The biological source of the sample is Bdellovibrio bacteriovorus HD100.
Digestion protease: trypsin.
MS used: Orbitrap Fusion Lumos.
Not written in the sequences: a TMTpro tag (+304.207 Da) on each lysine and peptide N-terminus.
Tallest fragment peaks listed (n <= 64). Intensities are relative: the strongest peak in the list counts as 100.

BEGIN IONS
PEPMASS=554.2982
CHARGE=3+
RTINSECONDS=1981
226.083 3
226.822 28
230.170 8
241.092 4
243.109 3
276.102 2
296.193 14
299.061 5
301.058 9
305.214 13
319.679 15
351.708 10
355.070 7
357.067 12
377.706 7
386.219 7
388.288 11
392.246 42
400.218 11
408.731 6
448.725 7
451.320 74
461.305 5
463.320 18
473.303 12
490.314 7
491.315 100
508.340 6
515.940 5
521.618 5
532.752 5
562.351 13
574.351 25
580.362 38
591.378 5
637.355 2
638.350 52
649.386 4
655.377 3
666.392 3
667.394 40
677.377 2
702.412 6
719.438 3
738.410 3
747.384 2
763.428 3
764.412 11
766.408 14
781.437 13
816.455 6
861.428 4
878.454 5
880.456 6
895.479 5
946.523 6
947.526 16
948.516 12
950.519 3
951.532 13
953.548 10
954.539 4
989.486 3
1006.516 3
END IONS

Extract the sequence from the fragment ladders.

The precursor, m/z 554.2982 with charge state 3+, has neutral mass 1659.873 Da.

y ions, from the C-terminus, starting at water plus a proton (19.018):
y1 451.320: +432.302 = K(+304.21)
y2 580.362: +129.042 = E
y3 667.394: +87.032 = S
y4 781.437: +114.043 = N
y5 895.479: +114.042 = N
Last y -> MH+ (whole peptide): 765.40 = residues not identified by this step

b series read N-terminus first; origin at a proton (1.007):
b1 392.246: +391.239 = S with the terminal +304.21
b2 491.315: +99.069 = V
b3 638.350: +147.035 = M(+15.99)
b4 766.408: +128.058 = Q
b5 880.456: +114.048 = N

matched_peptide = SVM(+15.99)QNNSEK; calculated_mass = 1659.875 Da.

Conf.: secure
What each peak is: 243.109 -> int(QN); 276.102 -> int(M(+15.99)Q); 305.214 -> cleaved tag; 392.246 -> b1+; 451.320 -> y1+; 463.320 -> a2+; 473.303 -> b2-H2O+; 491.315 -> b2+; 562.351 -> y2-H2O+; 574.351 -> b3-CH4SO+; 580.362 -> y2+; 638.350 -> b3+; 649.386 -> y3-H2O+; 667.394 -> y3+; 702.412 -> b4-CH4SO+; 738.410 -> a4+; 763.428 -> y4-H2O+; 764.412 -> y4-NH3+; 766.408 -> b4+; 781.437 -> y4+; 816.455 -> b5-CH4SO+; 878.454 -> y5-NH3+; 880.456 -> b5+; 895.479 -> y5+; 1006.516 -> y6-NH3+